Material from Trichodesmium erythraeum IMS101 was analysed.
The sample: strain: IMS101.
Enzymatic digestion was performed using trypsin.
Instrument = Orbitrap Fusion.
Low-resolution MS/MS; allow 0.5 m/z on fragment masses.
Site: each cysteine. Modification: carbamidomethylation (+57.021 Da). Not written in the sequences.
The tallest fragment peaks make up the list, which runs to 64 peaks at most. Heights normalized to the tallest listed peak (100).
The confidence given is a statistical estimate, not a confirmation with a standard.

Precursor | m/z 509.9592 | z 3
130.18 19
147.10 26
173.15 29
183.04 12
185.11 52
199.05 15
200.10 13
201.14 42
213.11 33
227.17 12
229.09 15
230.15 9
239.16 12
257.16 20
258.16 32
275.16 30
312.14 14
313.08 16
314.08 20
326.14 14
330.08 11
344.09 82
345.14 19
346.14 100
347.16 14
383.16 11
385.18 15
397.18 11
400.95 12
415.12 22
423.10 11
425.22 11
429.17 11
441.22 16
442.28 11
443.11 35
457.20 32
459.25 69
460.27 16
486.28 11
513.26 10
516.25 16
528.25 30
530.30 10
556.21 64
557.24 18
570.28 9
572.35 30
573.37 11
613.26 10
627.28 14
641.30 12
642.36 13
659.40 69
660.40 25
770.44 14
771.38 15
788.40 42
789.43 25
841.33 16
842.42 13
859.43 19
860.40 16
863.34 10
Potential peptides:
1. LVIDDIAESLIAQK [firm]
PTMs: none
Error: +0.1 ppm
Cleavages seen: 12 of 13
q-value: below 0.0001
Species: Trichodesmium erythraeum
Observed mass: 1526.856 Da
Identified fragments:
y3 346.14
y6 659.40
y4 459.25
b5 556.21
a2 185.11
y7 788.40
b2 213.11
y5 572.35
a5 528.25
y2 275.16
y1 147.10
y6 isotope 660.40
y7 isotope 789.43
y2-18 257.16
y8 859.43
b5 isotope 557.24
y4 isotope 460.27
b4 441.22
b12^2 627.28
b3 326.14
y6-17 642.36
a6 or y6-18 641.30
y5 isotope 573.37